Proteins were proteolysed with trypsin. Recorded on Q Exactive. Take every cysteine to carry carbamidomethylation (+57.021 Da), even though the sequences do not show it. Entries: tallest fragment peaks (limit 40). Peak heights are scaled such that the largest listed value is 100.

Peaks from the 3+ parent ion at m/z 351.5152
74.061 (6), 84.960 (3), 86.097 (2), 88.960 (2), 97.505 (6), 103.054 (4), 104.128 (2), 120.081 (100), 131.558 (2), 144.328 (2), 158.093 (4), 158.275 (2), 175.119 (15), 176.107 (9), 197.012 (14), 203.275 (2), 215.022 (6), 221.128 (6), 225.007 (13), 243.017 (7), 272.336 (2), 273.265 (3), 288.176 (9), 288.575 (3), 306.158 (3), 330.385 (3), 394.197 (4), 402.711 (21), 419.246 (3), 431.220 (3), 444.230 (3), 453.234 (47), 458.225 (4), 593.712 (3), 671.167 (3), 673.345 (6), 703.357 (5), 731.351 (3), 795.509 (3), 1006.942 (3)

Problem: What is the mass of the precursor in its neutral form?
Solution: With 1.00728 as the proton mass, (m/z − 1.00728) × 3 = 1051.524 Da.

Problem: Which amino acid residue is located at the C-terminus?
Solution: Arginine, symbol R.

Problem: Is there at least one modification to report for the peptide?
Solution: The answer is no.

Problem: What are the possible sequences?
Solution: FTNDRLMR
Confidence: firm, 99%

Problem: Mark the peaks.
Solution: 74.06 [immonium T], 86.10 [immonium L/I], 120.08 [immonium F], 158.09 [y1-NH3], 175.12 [y1], 221.13 [a2], 288.18 [y4++], 306.16 [y2], 394.20 [y6-NH3++], 402.71 [y6++], 419.25 [y3], 444.23 [y7-H2O++], 453.23 [y7++], 673.35 [y5-NH3]

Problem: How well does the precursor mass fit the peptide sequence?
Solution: By calculation the m/z is 351.5150, which means an error of +0.4 ppm.

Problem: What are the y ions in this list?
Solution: y1, y2, y3, y4, y6 and y7.

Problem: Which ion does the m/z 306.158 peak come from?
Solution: m/z 306.158 = y2; the last 2 residues (MR), charge 1+.

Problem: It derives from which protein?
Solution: Uncharacterized protein (C3747_19g297, A0A2V2XA37, Trypanosoma cruzi), residues 48 to 55 (not unique: other genes encoding it, 2).